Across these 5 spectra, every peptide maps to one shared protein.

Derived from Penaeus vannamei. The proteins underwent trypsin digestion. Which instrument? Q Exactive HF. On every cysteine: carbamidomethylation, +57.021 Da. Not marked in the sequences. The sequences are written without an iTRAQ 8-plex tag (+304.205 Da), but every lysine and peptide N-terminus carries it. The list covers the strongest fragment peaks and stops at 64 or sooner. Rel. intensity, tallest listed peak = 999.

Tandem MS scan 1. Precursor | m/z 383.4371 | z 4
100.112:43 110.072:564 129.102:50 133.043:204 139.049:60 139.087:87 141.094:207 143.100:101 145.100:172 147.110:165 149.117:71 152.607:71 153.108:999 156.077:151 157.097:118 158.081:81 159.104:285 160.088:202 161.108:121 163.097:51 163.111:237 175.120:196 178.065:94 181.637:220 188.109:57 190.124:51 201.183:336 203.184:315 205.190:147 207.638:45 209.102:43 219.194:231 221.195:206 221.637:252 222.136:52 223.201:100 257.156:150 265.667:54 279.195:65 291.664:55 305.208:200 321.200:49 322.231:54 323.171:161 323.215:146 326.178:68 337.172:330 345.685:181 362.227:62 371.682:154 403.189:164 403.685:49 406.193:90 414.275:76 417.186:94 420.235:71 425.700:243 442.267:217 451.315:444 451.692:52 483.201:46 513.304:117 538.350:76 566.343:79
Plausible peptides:
* HACCCSK: 90%
Fragment assignments:
100.112 43 ?
110.072 564 immonium H
129.102 50 ?
133.043 204 immonium C(cam)
139.049 60 ?
139.087 87 ?
141.094 207 ?
143.100 101 ?
145.100 172 ?
147.110 165 ?
149.117 71 ?
152.607 71 ?
153.108 999 ?
156.077 151 ?
157.097 118 ?
158.081 81 ?
159.104 285 ?
160.088 202 ?
161.108 121 ?
163.097 51 ?
163.111 237 ?
175.120 196 ?
178.065 94 ?
181.637 220 ?
188.109 57 ?
190.124 51 ?
201.183 336 ?
203.184 315 ?
205.190 147 ?
207.638 45 ?
209.102 43 ?
219.194 231 ?
221.195 206 ?
221.637 252 b1 2+
222.136 52 ?
223.201 100 ?
257.156 150 b2 2+
265.667 54 ?
279.195 65 ?
291.664 55 ?
305.208 200 tag ion
321.200 49 ?
322.231 54 ?
323.171 161 ?
323.215 146 ?
326.178 68 ?
337.172 330 b3 2+
345.685 181 ?
362.227 62 ?
371.682 154 ?
403.189 164 ?
403.685 49 ?
406.193 90 ?
414.275 76 a1
417.186 94 b4 2+
420.235 71 ?
425.700 243 ?
442.267 217 b1
451.315 444 y1
451.692 52 ?
483.201 46 ?
513.304 117 b2
538.350 76 y2
566.343 79 ?

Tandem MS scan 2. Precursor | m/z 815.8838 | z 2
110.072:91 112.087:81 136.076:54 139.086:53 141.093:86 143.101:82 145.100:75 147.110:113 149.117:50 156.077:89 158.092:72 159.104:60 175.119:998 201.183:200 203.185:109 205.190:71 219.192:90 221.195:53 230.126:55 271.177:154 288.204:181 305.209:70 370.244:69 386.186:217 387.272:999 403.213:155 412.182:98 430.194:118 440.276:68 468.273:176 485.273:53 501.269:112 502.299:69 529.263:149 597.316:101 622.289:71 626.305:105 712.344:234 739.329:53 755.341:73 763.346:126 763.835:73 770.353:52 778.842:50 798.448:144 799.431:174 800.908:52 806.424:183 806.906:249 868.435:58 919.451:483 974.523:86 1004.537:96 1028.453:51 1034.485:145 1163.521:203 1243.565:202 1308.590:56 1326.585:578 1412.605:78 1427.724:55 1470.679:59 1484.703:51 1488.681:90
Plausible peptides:
* YEDGVCSLPMR: 90%
Fragment assignments:
110.072 91 ?
112.087 81 immonium R-NH3
136.076 54 immonium Y
139.086 53 ?
141.093 86 ?
143.101 82 ?
145.100 75 ?
147.110 113 ?
149.117 50 ?
156.077 89 ?
158.092 72 y1-NH3
159.104 60 ?
175.119 998 y1
201.183 200 ?
203.185 109 ?
205.190 71 ?
219.192 90 ?
221.195 53 ?
230.126 55 ?
271.177 154 ?
288.204 181 ?
305.209 70 ?
370.244 69 ?
386.186 217 y3-NH3
387.272 999 ?
403.213 155 y3
412.182 98 ?
430.194 118 ?
440.276 68 a1
468.273 176 b1
485.273 53 ?
501.269 112 ?
502.299 69 ?
529.263 149 ?
597.316 101 b2
622.289 71 ?
626.305 105 ?
712.344 234 b3
739.329 53 ?
755.341 73 ?
763.346 126 y6
763.835 73 ?
770.353 52 ?
778.842 50 ?
798.448 144 ?
799.431 174 ?
800.908 52 ?
806.424 183 ?
806.906 249 parent-H2O 2+
868.435 58 b5
919.451 483 y8
974.523 86 ?
1004.537 96 ?
1028.453 51 b6
1034.485 145 y9
1163.521 203 y10
1243.565 202 ?
1308.590 56 ?
1326.585 578 ?
1412.605 78 ?
1427.724 55 ?
1470.679 59 ?
1484.703 51 ?
1488.681 90 ?

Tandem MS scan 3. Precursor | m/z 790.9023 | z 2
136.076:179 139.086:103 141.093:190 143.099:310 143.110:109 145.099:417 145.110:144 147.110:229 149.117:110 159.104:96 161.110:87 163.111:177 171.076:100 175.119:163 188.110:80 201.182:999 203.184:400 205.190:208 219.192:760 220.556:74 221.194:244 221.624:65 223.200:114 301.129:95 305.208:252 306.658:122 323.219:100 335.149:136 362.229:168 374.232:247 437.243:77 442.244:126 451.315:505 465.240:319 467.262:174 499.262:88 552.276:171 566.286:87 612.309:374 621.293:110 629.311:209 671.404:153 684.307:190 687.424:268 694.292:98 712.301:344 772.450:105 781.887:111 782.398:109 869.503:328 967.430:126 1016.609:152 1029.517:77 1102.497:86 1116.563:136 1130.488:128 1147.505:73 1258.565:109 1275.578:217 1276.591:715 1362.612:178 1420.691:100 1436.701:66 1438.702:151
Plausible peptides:
* CSCPTGYK: 99%
Fragment assignments:
136.076 179 immonium Y
139.086 103 ?
141.093 190 ?
143.099 310 ?
143.110 109 ?
145.099 417 ?
145.110 144 ?
147.110 229 ?
149.117 110 ?
159.104 96 ?
161.110 87 ?
163.111 177 ?
171.076 100 ?
175.119 163 ?
188.110 80 ?
201.182 999 ?
203.184 400 ?
205.190 208 ?
219.192 760 ?
220.556 74 ?
221.194 244 ?
221.624 65 ?
223.200 114 ?
301.129 95 ?
305.208 252 ?
306.658 122 ?
323.219 100 ?
335.149 136 ?
362.229 168 ?
374.232 247 ?
437.243 77 a1
442.244 126 ?
451.315 505 y1
465.240 319 b1
467.262 174 ?
499.262 88 ?
552.276 171 b2
566.286 87 ?
612.309 374 ?
621.293 110 ?
629.311 209 ?
671.404 153 y3
684.307 190 a3
687.424 268 ?
694.292 98 b3-H2O
712.301 344 b3
772.450 105 y4
781.887 111 parent-H2O 2+
782.398 109 parent-NH3 2+
869.503 328 y5
967.430 126 b6
1016.609 152 ?
1029.517 77 y6
1102.497 86 a7
1116.563 136 y7
1130.488 128 b7
1147.505 73 ?
1258.565 109 ?
1275.578 217 ?
1276.591 715 ?
1362.612 178 ?
1420.691 100 ?
1436.701 66 ?
1438.702 151 ?

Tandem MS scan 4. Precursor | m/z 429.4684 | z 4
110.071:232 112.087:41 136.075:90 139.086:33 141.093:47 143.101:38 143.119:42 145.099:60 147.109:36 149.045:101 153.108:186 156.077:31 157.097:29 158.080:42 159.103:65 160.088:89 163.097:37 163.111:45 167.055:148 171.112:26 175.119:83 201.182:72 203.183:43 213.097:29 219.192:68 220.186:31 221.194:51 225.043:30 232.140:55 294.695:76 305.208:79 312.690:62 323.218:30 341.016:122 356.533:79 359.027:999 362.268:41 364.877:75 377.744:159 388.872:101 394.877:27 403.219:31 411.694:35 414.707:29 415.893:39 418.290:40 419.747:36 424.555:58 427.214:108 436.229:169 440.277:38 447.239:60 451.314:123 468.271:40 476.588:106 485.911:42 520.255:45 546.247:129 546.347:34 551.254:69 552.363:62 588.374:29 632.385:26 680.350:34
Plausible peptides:
* YRPGDRDDGFGR: 99%
Fragment assignments:
110.071 232 ?
112.087 41 immonium R-NH3
136.075 90 immonium Y
139.086 33 ?
141.093 47 ?
143.101 38 ?
143.119 42 ?
145.099 60 ?
147.109 36 ?
149.045 101 ?
153.108 186 ?
156.077 31 ?
157.097 29 ?
158.080 42 ?
159.103 65 ?
160.088 89 ?
163.097 37 ?
163.111 45 ?
167.055 148 ?
171.112 26 ?
175.119 83 y1
201.182 72 ?
203.183 43 ?
213.097 29 ?
219.192 68 ?
220.186 31 ?
221.194 51 ?
225.043 30 ?
232.140 55 y2
294.695 76 ?
305.208 79 ?
312.690 62 b2 2+
323.218 30 ?
341.016 122 ?
356.533 79 ?
359.027 999 ?
362.268 41 ?
364.877 75 ?
377.744 159 ?
388.872 101 b7 3+
394.877 27 ?
403.219 31 ?
411.694 35 y7 2+
414.707 29 ?
415.893 39 ?
418.290 40 ?
419.747 36 ?
424.555 58 ?
427.214 108 b8 3+
436.229 169 y4
440.277 38 a1
447.239 60 b5 2+
451.314 123 ?
468.271 40 b1
476.588 106 ?
485.911 42 ?
520.255 45 ?
546.247 129 y10 2+
546.347 34 ?
551.254 69 y5
552.363 62 ?
588.374 29 ?
632.385 26 ?
680.350 34 ?

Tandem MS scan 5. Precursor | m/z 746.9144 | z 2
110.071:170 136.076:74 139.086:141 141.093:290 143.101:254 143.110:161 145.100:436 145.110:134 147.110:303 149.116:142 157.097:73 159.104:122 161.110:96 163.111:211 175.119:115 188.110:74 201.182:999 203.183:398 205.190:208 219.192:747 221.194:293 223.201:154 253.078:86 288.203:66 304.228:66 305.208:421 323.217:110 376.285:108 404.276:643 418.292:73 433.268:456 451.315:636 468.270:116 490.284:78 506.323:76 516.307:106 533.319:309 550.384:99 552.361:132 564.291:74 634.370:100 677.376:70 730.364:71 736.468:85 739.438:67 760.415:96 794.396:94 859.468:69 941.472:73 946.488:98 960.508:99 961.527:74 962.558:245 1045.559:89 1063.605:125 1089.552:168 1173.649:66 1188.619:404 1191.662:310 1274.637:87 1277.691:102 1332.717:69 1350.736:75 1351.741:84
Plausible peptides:
* VETCFTK: 99%
Fragment assignments:
110.071 170 ?
136.076 74 ?
139.086 141 ?
141.093 290 ?
143.101 254 ?
143.110 161 ?
145.100 436 ?
145.110 134 ?
147.110 303 ?
149.116 142 ?
157.097 73 ?
159.104 122 ?
161.110 96 ?
163.111 211 ?
175.119 115 ?
188.110 74 ?
201.182 999 ?
203.183 398 ?
205.190 208 ?
219.192 747 ?
221.194 293 ?
223.201 154 ?
253.078 86 ?
288.203 66 ?
304.228 66 ?
305.208 421 tag ion
323.217 110 ?
376.285 108 a1
404.276 643 b1
418.292 73 ?
433.268 456 ?
451.315 636 y1
468.270 116 ?
490.284 78 ?
506.323 76 ?
516.307 106 ?
533.319 309 b2
550.384 99 ?
552.361 132 y2
564.291 74 ?
634.370 100 b3
677.376 70 ?
730.364 71 ?
736.468 85 ?
739.438 67 ?
760.415 96 ?
794.396 94 b4
859.468 69 y4
941.472 73 b5
946.488 98 ?
960.508 99 y5
961.527 74 ?
962.558 245 ?
1045.559 89 ?
1063.605 125 ?
1089.552 168 y6
1173.649 66 ?
1188.619 404 ?
1191.662 310 ?
1274.637 87 ?
1277.691 102 ?
1332.717 69 ?
1350.736 75 ?
1351.741 84 ?

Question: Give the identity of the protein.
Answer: Putative fibrillin-2-like (C7M84_002386, A0A3R7PW33).